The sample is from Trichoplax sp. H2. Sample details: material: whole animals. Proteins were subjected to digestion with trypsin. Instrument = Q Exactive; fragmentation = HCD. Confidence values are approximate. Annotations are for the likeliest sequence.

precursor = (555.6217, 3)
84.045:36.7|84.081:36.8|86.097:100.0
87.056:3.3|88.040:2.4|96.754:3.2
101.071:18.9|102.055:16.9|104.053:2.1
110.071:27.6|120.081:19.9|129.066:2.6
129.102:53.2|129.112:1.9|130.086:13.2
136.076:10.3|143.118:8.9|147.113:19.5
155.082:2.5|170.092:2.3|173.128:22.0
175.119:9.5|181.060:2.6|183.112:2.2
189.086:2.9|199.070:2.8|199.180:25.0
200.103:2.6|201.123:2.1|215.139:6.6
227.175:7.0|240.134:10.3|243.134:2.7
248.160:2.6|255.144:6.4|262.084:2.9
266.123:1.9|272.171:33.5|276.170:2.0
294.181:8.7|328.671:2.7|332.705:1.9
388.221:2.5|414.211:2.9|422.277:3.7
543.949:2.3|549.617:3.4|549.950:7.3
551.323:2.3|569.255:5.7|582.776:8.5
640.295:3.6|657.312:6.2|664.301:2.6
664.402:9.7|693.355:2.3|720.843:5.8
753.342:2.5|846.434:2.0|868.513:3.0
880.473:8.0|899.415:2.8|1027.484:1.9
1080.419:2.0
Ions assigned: y1+ +K at 147.113; y2+ +F at 294.181; y3+ +K at 422.277; y4+ +E at 551.323; y5+ +I at 664.402; y5++ at 332.705; y7+ +SE at 880.473; b2+ +QA at 200.103; b6+ at 657.312; y1-H2O+ at 129.102; y1-NH3+ at 130.086; y2-H2O+ at 276.170; y6-H2O++ at 388.221; b5-NH3+ at 569.255; b6-NH3+ at 640.295; a1+ at 101.071; prec-H2O+++ at 549.617; prec-NH3+++ at 549.950; Imm-E-H2O at 84.045; Imm-K-NH3 at 84.081; Imm-L/I at 86.097; Imm-E at 102.055; Imm-F at 120.081
Assignment: QAKEEAQSEIEKFK, 99%
PTMs: none
Calculated mass: 1663.8417 Da
Error: +0.9 ppm
Observed mass: 1663.843 Da
Order not shown by the fragments: Q1-A2, K3-A6, S8-E9